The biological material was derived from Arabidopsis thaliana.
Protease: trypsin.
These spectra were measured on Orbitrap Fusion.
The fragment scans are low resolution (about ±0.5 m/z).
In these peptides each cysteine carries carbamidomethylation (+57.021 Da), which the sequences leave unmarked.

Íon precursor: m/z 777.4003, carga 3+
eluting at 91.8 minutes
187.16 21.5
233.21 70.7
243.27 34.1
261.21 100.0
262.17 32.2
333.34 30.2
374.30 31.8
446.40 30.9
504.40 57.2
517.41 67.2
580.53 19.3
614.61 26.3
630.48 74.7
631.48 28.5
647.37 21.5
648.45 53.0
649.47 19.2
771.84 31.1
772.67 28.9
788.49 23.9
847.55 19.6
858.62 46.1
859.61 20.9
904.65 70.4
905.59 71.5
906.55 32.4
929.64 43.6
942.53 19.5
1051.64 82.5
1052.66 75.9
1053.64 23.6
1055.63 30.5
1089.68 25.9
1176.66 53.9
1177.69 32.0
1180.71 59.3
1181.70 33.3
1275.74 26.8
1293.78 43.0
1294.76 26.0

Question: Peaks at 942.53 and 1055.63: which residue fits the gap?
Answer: Gap of 113.10 observed, consistent with residue mass 113.08 for leucine or isoleucine (L/I).

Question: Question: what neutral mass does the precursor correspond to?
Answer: That works out to 2329.179 Da: (m/z − 1.00728) × 3.

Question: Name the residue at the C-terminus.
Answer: The residue is arginine (R).

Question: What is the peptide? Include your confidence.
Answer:
1) SVLEAQCPGIVSCADIIALASR [very strong]

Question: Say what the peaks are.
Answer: 333.34 y3, 446.40 y4, 517.41 y5, 630.48 y6, 858.62 y8, 929.64 y9, 1089.68 y10, 1176.66 y11, 1275.74 y12, 187.16 b2, 788.49 b7, 942.53 b9, 1055.63 b10, 631.48 y6 iso1, 859.61 y8 iso1, 1177.69 y11 iso1

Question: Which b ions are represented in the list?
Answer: b2, b7, b9 and b10.